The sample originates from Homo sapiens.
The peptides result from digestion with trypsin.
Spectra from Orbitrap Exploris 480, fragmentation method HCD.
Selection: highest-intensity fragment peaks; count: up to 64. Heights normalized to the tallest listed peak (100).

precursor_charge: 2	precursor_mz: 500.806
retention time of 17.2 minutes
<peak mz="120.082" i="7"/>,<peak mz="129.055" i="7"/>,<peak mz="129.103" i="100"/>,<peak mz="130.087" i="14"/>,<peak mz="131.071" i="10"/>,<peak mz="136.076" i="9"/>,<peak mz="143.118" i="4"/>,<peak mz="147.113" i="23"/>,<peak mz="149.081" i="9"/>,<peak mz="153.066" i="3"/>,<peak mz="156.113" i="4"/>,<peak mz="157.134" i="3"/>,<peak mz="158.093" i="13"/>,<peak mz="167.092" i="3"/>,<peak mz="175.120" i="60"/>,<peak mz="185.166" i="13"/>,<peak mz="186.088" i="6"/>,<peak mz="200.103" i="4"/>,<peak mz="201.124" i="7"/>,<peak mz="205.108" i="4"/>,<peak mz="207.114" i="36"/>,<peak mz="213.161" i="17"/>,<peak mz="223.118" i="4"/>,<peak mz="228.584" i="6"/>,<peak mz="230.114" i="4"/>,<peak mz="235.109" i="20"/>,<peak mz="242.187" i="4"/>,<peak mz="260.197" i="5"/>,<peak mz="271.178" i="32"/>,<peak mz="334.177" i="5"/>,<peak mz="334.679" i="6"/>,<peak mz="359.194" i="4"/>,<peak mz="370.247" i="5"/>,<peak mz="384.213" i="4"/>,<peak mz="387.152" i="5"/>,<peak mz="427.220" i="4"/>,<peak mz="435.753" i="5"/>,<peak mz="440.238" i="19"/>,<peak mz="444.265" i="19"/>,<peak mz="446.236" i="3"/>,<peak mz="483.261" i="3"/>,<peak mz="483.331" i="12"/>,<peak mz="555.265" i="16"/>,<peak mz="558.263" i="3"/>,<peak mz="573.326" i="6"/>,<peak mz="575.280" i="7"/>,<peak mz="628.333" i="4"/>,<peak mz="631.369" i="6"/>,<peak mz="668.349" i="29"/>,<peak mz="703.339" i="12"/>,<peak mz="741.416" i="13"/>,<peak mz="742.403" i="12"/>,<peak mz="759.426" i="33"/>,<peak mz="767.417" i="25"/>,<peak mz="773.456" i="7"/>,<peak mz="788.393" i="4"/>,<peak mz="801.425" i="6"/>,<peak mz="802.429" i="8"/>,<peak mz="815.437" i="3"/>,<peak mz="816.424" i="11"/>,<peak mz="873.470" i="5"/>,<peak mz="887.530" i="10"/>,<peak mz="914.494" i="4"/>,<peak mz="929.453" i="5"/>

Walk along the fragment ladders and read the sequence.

The precursor at m/z 500.806 with charge 2+ has a neutral mass of 999.597 Da.

For the y series, read from the C-terminus and start from water plus a proton (19.018):
y1 147.113: +128.095 = K
y2 260.197: +113.084 = L/I
y ion 631.369: +371.172 = an open gap
y ion 759.426: +128.057 = Q
y ion 887.530: +128.104 = K
Delta (MH+ - last y): 113.07 = L/I

b ions in order from the N-terminus, measured from a proton (1.007):
b2 242.187: +241.180 = a gap that fits K + L/I (order open)
b3 370.247: +128.060 = Q
b5 628.333: +258.086 = tentatively E + E
b6 741.416: +113.083 = L/I
Mass difference, last b ion to MH+ minus H2O: 241.18 = a gap that fits K + L/I (order open)

Combined: LKQ<258.086>LLK. These steps give only the mass of each gap. L = Leu or Ile.

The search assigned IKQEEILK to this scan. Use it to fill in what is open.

Gap 258.086 -> EE (258.085)
The whole peptide comes to 999.596 Da, against 999.597 measured.

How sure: 99%
Peak annotations:
129.103	y1-H2O
130.087	y1-NH3
147.113	y1
242.187	b2
260.197	y2
370.247	b3
387.152	internal QEE
435.753	y7-NH3++
444.265	y7++
628.333	b5
631.369	y5
741.416	b6
742.403	y6-NH3
759.426	y6
887.530	y7